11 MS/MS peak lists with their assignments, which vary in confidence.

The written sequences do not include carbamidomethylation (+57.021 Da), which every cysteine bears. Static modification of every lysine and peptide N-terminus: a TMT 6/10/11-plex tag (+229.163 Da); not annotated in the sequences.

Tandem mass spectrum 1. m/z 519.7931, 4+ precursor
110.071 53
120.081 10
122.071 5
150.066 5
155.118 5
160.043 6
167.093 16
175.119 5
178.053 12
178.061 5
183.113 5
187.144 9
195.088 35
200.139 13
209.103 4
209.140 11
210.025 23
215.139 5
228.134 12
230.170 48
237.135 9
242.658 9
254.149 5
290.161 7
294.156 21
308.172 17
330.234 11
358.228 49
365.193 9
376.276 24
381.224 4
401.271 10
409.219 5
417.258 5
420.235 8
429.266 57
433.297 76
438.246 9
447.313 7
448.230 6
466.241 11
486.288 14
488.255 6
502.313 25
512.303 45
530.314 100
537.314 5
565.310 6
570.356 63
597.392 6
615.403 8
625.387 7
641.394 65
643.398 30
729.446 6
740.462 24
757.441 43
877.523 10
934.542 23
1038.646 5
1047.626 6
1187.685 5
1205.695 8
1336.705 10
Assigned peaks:
- 376.276: y1
- 447.313: y2
- 488.255: b2
- 757.441: b4
- 1336.705: b9-NH3
- 729.446: a4
- 120.081: Imm-F
- 230.170: cleaved tag
Call: EELRPVREDFEAK
Posterior probability: 0.90
Other contenders: nothing close
Chemical formula: C86[13C]8H152N22[15N]2O28
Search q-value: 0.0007
Residues the ladder does not order: E1-E2, L3-R4, P5-E11

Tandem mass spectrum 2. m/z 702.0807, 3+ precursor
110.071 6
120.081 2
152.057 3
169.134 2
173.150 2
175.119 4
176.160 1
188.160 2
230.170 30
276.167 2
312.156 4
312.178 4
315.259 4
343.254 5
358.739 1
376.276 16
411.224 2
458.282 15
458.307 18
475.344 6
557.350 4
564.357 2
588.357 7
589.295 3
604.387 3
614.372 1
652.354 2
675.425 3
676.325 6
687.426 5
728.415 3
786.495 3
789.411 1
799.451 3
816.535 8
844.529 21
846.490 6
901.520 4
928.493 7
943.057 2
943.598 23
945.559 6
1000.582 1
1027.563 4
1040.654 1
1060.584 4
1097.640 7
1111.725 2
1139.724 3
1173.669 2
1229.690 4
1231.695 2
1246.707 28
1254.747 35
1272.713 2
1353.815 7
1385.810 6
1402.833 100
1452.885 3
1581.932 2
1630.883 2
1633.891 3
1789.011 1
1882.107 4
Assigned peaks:
- 376.276: y1
- 652.354: y3
- 358.739: b2++
- 844.529: b3
- 943.598: b4
- 1040.654: b5
- 1139.724: b6
- 1254.747: b7
- 1353.815: b8
- 1452.885: b9
- 1581.932: b10
- 588.357: y3-CH4SO
- 687.426: y4-CH4SO
- 786.495: y5-CH4SO
- 901.520: y6-CH4SO
- 1000.582: y7-CH4SO
- 1097.640: y8-CH4SO
- 816.535: a3
- 1111.725: a6
- 312.156: int PVD
- 411.224: int VPVD
- 230.170: cleaved tag
Call: EKQVPVDVVEM(+15.99)K
Posterior probability: 0.99
Other contenders: nothing close
Chemical formula: C85[13C]12H165N18[15N]3O27S
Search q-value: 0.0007
Residues the ladder does not order: E1-K2

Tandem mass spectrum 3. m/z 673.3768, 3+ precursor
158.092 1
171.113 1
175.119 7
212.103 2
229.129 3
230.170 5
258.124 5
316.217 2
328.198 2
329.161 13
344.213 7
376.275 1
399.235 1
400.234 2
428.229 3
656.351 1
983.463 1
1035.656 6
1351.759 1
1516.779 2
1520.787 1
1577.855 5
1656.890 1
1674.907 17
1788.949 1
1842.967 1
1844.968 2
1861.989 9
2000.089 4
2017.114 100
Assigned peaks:
- 376.275: y1
- 1035.656: y6
- 1351.759: y9
- 1577.855: y11
- 1674.907: y12
- 344.213: b1
- 983.463: b7
- 1656.890: y12-H2O
- 316.217: a1
- 230.170: cleaved tag
Call: NPPENSDSGTGKK
Posterior probability: 0.90
Other contenders: nothing close
Chemical formula: C77[13C]12H147N20[15N]3O29
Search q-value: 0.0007
Residues the ladder does not order: P3-E4, N5-D7, S8-K12

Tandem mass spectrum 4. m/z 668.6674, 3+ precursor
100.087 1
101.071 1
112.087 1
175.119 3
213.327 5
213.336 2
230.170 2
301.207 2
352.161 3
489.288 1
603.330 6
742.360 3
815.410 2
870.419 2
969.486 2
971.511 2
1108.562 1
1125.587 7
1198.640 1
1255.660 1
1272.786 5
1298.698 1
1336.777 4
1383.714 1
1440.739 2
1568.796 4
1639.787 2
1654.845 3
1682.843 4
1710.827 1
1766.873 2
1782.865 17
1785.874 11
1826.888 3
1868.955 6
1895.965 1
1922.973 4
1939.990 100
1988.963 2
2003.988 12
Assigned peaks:
- 175.119: y1
- 301.207: b1
- 489.288: b3
- 603.330: b4
- 815.410: b6
- 971.511: b7
- 1198.640: b9
- 1255.660: b10
- 1383.714: b12
- 1440.739: b13
- 1568.796: b14
- 1682.843: b15
- 742.360: y8-CH4SO
- 870.419: y9-CH4SO
- 969.486: y10-CH4SO
- 1125.587: y11-CH4SO
- 1639.787: y16-CH4SO
- 1654.845: a15
- 2003.988: parent
- 101.071: Imm-Q
- 112.087: Imm-R-NH3
- 230.170: cleaved tag
Call: ASTNPDRVQGAGGQNM(+15.99)R
Posterior probability: 0.90
Other contenders: nothing close
Chemical formula: C76[13C]4H135N28[15N]O29S
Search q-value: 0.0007
Residues the ladder does not order: S2-T3, P5-D6, V8-Q9, A11-G12

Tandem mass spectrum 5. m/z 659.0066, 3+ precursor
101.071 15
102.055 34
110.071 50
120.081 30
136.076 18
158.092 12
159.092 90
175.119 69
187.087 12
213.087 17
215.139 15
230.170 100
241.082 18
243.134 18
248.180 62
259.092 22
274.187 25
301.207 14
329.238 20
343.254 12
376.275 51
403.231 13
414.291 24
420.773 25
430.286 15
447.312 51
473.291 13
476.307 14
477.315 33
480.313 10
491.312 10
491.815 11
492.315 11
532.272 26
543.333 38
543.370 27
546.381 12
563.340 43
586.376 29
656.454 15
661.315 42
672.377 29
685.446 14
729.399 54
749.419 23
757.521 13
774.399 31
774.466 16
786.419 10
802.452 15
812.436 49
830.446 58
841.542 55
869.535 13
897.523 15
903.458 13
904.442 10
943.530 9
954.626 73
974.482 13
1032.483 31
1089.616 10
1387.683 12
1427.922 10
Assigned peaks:
- 175.119: y1
- 274.187: y2
- 403.231: y3
- 532.272: y4
- 661.315: y5
- 774.399: y6
- 1032.483: y8
- 301.207: b1
- 414.291: b2
- 543.333: b3
- 672.377: b4
- 729.399: b5
- 830.446: b6
- 943.530: b7
- 158.092: y1-NH3
- 812.436: b6-H2O
- 802.452: a6
- 102.055: Imm-E
- 230.170: cleaved tag
Call: AIEEGTLEEIEEEVR
Posterior probability: 0.99
Other contenders: nothing close
Chemical formula: C81[13C]4H140N19[15N]O33
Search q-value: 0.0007
Residues the ladder does not order: none

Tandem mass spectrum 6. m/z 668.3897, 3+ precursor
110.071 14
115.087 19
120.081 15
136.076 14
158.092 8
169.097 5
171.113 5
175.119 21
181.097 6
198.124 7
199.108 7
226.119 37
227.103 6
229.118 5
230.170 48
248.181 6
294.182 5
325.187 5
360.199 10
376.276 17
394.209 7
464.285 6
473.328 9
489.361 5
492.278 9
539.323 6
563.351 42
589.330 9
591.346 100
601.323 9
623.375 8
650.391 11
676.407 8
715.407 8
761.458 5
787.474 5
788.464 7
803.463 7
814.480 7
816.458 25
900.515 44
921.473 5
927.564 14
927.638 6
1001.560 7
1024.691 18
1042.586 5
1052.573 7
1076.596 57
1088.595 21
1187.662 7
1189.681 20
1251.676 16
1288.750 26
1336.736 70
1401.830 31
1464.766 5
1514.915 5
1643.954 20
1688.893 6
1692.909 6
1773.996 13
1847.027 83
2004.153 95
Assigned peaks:
- 175.119: y1
- 360.199: y3
- 715.407: y6
- 814.480: y7
- 927.564: y8
- 464.285: y8++
- 1042.586: y9
- 1076.596: b5
- 1189.681: b6
- 1288.750: b7
- 1401.830: b8
- 1514.915: b9
- 1643.954: b10
- 158.092: y1-NH3
- 230.170: cleaved tag
Call: MGWKDIVLLEQGR
Posterior probability: 0.99
Other contenders: nothing close
Chemical formula: C85[13C]8H153N21[15N]2O23S
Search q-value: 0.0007
Residues the ladder does not order: M1-K4, Q11-G12

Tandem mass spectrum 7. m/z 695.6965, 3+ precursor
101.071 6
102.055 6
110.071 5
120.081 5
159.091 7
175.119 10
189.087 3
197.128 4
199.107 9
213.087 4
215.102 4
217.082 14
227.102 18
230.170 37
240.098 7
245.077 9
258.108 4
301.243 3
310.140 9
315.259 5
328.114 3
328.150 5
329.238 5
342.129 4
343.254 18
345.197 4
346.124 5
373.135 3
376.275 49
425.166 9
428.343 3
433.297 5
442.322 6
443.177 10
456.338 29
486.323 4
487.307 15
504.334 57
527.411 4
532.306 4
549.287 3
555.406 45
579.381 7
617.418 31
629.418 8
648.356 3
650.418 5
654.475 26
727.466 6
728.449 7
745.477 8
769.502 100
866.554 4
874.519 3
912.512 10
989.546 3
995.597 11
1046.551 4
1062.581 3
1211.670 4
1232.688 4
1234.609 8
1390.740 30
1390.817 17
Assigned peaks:
- 376.275: y1
- 433.297: y2
- 629.418: y4
- 345.197: b1
- 549.287: b3
- 648.356: b4
- 101.071: Imm-Q
- 102.055: Imm-E
- 120.081: Imm-F
- 230.170: cleaved tag
Call: DGFVQDEGTMFPVGK
Posterior probability: 0.90
Other contenders: nothing close
Chemical formula: C88[13C]8H147N19[15N]2O28S
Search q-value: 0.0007
Residues the ladder does not order: G2-F3, Q5-F11, P12-V13

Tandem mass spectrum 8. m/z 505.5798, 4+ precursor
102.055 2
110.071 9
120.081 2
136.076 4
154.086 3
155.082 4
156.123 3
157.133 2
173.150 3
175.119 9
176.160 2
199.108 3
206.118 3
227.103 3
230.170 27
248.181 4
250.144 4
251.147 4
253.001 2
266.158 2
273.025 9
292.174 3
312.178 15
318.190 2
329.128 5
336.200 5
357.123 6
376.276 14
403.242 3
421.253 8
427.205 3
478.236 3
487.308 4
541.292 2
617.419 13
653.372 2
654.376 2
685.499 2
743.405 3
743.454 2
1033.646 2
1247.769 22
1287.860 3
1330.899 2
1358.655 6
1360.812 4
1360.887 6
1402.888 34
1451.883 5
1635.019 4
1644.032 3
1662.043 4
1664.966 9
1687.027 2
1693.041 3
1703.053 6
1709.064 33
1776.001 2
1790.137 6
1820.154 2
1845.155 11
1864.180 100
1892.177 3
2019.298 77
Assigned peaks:
- 376.276: y1
- 617.419: y3
- 1287.860: b5
- 1402.888: b6
- 1644.032: b8
- 487.308: y2-NH3
- 2019.298: parent
- 102.055: Imm-E
- 230.170: cleaved tag
Call: TLKKEDIQK
Posterior probability: 0.90
Other contenders: nothing close
Chemical formula: C80[13C]16H167N17[15N]4O24
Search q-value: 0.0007
Residues the ladder does not order: T1-E5, I7-Q8

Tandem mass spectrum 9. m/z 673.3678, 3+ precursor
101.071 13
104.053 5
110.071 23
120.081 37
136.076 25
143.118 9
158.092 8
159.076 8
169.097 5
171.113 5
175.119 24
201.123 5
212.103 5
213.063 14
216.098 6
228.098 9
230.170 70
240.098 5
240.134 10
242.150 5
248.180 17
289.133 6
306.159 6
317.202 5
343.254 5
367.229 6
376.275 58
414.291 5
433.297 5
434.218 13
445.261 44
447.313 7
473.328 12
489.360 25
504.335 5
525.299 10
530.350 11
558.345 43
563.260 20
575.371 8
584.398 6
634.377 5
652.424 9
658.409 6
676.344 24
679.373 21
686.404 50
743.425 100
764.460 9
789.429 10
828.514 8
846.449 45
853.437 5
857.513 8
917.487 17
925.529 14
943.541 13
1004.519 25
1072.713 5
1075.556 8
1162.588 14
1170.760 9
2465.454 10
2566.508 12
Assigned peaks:
- 175.119: y1
- 306.159: y2
- 434.218: y3
- 563.260: y4
- 676.344: y5
- 789.429: y6
- 846.449: y7
- 917.487: y8
- 1004.519: y9
- 1075.556: y10
- 1162.588: y11
- 317.202: b1
- 445.261: b2
- 558.345: b3
- 686.404: b4
- 743.425: b5
- 943.541: b7
- 158.092: y1-NH3
- 289.133: y2-NH3
- 925.529: b7-H2O
- 530.350: a3
- 658.409: a4
- 143.118: int GL-CO
- 159.076: int SA
- 171.113: int GL
- 201.123: int LS
- 216.098: int SAG
- 242.150: int QL
- 101.071: Imm-Q
- 104.053: Imm-M
- 230.170: cleaved tag
Call: SQLQGLSASAGLLEQMR
Posterior probability: 0.99
Other contenders: nothing close
Chemical formula: C82[13C]4H149N24[15N]O28S
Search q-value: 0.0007
Residues the ladder does not order: none

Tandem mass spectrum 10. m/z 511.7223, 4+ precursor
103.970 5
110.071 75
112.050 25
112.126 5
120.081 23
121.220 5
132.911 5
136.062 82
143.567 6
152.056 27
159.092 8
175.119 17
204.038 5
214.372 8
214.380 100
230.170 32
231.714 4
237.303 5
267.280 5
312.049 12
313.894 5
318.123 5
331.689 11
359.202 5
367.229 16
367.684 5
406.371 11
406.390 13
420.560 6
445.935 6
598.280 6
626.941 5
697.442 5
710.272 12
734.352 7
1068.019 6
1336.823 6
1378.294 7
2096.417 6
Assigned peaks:
- 175.119: y1
- 710.272: y5
- 367.229: b1
- 318.123: y2-NH3
- 110.071: Imm-H
- 120.081: Imm-F
- 159.092: Imm-W
- 230.170: cleaved tag
Call: HWHEACFHCSQCR
Posterior probability: 0.90
Other contenders: nothing close
Chemical formula: C83[13C]4H123N28[15N]O23S3
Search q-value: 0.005
Residues the ladder does not order: W2-H8, C9-C12

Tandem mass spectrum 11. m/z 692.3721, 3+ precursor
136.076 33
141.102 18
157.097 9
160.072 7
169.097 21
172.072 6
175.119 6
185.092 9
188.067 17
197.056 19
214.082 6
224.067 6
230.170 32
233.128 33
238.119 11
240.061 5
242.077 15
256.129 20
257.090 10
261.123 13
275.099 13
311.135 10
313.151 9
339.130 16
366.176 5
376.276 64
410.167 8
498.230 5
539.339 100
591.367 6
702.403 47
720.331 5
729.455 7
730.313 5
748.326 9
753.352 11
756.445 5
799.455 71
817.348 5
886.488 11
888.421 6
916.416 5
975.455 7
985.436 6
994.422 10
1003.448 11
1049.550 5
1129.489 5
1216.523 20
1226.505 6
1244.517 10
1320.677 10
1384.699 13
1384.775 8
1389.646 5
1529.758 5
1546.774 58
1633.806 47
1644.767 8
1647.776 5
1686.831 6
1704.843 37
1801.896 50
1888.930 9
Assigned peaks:
- 376.276: y1
- 591.367: y3
- 756.445: b5
- 702.403: y4-H2O
- 230.170: cleaved tag
Call: VEQLGAEGNVEESQK
Posterior probability: 0.60
Other contenders: nothing close

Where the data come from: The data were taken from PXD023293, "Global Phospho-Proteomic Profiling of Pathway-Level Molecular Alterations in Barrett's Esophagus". The sample was prepared from Homo sapiens. The digestion used trypsin. Instrument for these spectra: Q Exactive HF-X. Fragments with a clear isotope pattern were recalculated as singly charged ions.